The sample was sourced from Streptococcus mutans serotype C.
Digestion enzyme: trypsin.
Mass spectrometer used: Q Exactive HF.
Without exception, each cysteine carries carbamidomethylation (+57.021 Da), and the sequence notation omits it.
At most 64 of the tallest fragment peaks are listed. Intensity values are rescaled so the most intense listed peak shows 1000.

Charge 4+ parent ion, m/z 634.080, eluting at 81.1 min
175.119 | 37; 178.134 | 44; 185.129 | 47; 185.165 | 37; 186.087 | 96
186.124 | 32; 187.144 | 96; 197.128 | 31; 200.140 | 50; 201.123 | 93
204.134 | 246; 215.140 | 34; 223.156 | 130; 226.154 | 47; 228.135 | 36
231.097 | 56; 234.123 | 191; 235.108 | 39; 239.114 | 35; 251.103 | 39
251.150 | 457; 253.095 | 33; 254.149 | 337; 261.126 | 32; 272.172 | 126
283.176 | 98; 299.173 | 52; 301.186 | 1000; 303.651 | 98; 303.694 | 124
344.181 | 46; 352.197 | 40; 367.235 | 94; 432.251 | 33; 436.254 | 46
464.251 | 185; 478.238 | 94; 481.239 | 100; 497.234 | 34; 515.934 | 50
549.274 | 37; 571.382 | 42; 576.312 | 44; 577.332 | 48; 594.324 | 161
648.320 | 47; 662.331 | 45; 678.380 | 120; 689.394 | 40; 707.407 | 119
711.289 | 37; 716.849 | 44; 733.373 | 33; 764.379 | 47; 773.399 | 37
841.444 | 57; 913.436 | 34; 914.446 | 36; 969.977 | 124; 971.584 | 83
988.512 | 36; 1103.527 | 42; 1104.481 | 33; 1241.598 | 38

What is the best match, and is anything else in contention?
LHTELLKEDTLHDFYTLYPGK (confident, 99%)

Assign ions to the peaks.
186.124 y2-H2O, 187.144 int TL-CO, 197.128 int TL-H2O, 204.134 y2, 215.140 int TL, 223.156 a2, 231.097 int TE, 239.114 int HT, 251.150 b2, 253.095 int HD, 283.176 y3-H2O, 301.186 y3, 344.181 int TEL, 352.197 b3, 464.251 y4, 481.239 b4, 515.934 b13(3+), 576.312 b5-H2O, 577.332 y5, 594.324 b5, 678.380 y6, 689.394 b6-H2O, 707.407 b6, 773.399 b13(2+), 841.444 y7, 969.977 b16-H2O(2+), 988.512 y8

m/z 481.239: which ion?
Peak at m/z 481.239, assigned b4: the first 4 residues (LHTE), charge 1+.

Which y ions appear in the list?
y2, y3, y4, y5, y6, y7 and y8.

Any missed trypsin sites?
1 skipped, after K7.

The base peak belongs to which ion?
Peak at m/z 301.186, assigned y3: the last 3 residues (PGK), charge 1+.